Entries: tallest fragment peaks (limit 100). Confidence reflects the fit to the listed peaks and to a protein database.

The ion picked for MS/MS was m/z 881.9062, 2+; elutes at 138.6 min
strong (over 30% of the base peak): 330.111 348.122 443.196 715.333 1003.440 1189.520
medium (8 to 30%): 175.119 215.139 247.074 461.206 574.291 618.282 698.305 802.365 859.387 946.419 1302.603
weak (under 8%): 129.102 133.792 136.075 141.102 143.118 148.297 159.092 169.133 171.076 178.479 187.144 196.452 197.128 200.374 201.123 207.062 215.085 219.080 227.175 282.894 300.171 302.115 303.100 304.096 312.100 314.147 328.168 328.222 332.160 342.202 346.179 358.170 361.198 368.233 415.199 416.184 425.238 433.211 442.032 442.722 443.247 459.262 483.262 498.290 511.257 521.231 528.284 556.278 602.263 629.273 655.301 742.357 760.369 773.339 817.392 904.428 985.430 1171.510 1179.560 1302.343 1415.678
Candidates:
1. DMTLLWGSGSPPC[Carbamidomethyl]WR (99%)
Precursor error: +0.7 ppm; Cleavages seen: 13 of 14; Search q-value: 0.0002; Precursor neutral mass: 1761.798 Da
Fragment assignments: imm W at 159.092 | y1+ at 175.119 | internal-TL-CO at 187.144 | internal-TL-H2O at 197.128 | internal-TL at 215.139 | a2+ at 219.080 | internal-LL at 227.175 | b2+ at 247.074 | internal-LW at 300.171 | internal-MTL-H2O at 328.168 | internal-TLL at 328.222 | b3-H2O+ at 330.111 | internal-MTL at 346.179 | b3+ at 348.122 | y2+ at 361.198 | a4+ at 433.211 | b4-H2O+ at 443.196 | internal-MTLL at 459.262 | b4+ at 461.206 | y3+ at 521.231 | b5-H2O+ at 556.278 | b5+ at 574.291 | y4+ at 618.282 | y5-NH3+ at 698.305 | y5+ at 715.333 | b6-H2O+ at 742.357 | b6+ at 760.369 | y6+ at 802.365 | b7+ at 817.392 | y7+ at 859.387 | b8+ at 904.428 | y8+ at 946.419 | y9-H2O+ at 985.430 | y9+ at 1003.440 | y10-H2O+ at 1171.510 | y10+ at 1189.520 | y11+ at 1302.603 | y12+ at 1415.678

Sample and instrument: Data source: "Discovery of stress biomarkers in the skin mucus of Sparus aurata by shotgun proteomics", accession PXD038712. Derived from Sparus aurata. Conditions of this sample: material: skin mucus; treatment: hypoxia. Digestion: trypsin. The peptides were measured on Q Exactive.